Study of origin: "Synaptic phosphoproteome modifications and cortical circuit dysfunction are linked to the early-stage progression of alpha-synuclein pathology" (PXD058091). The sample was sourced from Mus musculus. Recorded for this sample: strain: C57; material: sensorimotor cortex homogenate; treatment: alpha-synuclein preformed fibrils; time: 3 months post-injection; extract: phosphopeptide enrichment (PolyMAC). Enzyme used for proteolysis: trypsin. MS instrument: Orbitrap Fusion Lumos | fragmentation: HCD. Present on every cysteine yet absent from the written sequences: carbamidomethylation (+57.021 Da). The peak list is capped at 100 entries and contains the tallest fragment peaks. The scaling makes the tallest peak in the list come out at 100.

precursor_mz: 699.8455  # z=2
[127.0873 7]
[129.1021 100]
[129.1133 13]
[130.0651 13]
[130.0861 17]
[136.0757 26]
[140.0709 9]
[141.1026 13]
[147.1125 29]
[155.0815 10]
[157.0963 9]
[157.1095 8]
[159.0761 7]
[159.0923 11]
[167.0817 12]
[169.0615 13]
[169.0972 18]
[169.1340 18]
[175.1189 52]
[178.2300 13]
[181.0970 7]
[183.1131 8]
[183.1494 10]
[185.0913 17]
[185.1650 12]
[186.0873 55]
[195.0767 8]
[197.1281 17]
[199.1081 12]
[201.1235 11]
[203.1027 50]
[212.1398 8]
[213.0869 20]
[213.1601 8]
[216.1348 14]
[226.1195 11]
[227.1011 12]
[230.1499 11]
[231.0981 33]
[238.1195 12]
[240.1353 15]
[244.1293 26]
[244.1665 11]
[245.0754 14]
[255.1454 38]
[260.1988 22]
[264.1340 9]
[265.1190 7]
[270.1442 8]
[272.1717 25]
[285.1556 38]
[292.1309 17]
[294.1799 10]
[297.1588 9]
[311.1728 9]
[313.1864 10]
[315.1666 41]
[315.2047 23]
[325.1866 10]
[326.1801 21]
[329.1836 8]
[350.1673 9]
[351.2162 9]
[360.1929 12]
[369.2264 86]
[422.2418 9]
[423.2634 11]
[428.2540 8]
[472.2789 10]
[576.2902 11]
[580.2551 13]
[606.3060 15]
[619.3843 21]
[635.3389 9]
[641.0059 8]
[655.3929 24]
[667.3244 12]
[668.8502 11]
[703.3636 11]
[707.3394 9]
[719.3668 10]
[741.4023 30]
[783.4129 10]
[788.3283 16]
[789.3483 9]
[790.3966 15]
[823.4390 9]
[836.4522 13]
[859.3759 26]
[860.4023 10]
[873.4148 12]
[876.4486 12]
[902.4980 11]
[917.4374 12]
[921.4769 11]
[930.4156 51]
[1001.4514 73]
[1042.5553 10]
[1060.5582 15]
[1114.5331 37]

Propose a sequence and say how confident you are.
GQVLAAAY(ph)ELQR, probability 0.99

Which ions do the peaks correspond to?
y1+ = 175.12; y5+ = 788.33; y6+ = 859.38; y7+ = 930.42; y8+ = 1001.45; y9+ = 1114.53; b2+ = 186.09; b3+ = 285.16; y1-H2O+ = 157.11; b2-NH3+ = 169.06; imm. R = 129.11; imm. Y = 136.08

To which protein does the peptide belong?
Spectrin beta chain (Sptbn2, Q68FG2), residues 1794 to 1805.